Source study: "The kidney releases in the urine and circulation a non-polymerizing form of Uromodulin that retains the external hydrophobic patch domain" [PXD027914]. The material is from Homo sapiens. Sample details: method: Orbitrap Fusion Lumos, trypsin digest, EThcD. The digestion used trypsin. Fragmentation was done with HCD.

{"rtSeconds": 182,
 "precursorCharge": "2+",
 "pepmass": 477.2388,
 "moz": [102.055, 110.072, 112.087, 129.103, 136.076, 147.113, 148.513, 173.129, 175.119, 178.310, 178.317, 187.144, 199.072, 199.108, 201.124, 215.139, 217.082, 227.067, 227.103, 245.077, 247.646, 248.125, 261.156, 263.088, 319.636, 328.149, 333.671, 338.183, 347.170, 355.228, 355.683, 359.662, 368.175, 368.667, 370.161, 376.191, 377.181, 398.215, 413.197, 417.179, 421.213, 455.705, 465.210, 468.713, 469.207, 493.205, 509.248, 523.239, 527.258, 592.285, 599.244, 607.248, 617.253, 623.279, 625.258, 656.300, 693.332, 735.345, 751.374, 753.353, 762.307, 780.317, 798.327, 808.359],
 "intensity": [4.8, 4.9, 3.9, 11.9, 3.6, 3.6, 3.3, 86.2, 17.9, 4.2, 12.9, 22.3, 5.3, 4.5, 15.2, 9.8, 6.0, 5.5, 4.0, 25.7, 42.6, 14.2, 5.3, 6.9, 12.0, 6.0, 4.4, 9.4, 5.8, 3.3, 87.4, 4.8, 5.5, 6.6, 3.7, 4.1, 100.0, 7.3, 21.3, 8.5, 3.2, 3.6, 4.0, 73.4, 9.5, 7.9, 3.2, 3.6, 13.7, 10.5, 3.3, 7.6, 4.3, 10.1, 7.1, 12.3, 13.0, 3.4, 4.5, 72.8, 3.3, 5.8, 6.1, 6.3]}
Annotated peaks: E immonium at 102.055, H immonium at 110.072, y1-H2O at 129.103, y1 at 147.113, a2 at 173.129, b2 at 201.124, y2 at 261.156, y6-H2O²⁺ at 368.175, y6-NH3²⁺ at 368.667, y6²⁺ at 377.181, y3 at 398.215, internal PEEH at 493.205, y4-H2O at 509.248, y4 at 527.258, internal PEEHN at 607.248, y5 at 656.300, y6-H2O at 735.345, y6 at 753.353
Likeliest peptide: SLPEEHNK
Probability correct: 99%
Molecular formula: C40H64N12O15; Calculated mass: 952.4614 Da; Intensity explained: 41%; Bond coverage: 6 of 7; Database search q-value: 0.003